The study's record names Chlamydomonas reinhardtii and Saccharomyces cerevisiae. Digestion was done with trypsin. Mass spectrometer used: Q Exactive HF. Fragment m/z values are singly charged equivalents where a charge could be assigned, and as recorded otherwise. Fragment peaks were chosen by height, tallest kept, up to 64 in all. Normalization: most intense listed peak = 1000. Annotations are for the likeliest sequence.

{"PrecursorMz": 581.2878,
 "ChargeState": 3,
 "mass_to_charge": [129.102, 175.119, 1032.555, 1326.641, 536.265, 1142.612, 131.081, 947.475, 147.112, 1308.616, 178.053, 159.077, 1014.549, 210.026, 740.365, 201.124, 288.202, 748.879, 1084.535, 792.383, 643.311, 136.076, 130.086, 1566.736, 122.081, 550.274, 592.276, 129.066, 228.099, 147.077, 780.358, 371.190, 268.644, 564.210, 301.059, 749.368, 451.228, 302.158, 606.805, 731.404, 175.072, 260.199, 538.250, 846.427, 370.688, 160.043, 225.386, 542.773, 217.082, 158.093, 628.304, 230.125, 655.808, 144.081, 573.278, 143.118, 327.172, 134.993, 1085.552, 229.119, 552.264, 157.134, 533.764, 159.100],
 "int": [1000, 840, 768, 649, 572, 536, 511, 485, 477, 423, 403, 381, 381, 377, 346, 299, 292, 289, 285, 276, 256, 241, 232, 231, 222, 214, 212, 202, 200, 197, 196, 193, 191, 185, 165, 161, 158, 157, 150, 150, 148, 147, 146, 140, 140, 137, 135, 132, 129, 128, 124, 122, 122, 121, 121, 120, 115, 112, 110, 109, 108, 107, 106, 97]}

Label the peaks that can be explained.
{"129.10": "y1-H2O", "130.09": "y1-NH3", "131.08": "a2", "147.11": "y1", "159.08": "b2", "228.10": "b3-H2O", "260.20": "y2", "533.76": "y9-H2O 2+", "542.77": "y9 2+", "606.81": "y11 2+", "731.40": "y6", "740.37": "y14-NH3 2+", "748.88": "y14 2+", "792.38": "y15 2+", "846.43": "y7", "947.48": "y8", "1084.54": "y9", "1308.62": "y12-H2O", "1326.64": "y12", "1566.74": "y15-NH3"}

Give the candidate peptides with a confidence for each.
ASSGINGAHTDTQQNLK (near certain)

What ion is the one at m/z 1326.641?
The ion y12 gives the peak at m/z 1326.641; it corresponds to the last 12 residues (NGAHTDTQQNLK), charge 1+.

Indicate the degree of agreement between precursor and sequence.
Error +1.4 ppm vs. calculated m/z 581.2870.

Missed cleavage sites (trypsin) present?
Count: 0.

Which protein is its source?
Fumarate reductase 2 (OSM1, P21375, Saccharomyces cerevisiae), residues 77 to 93.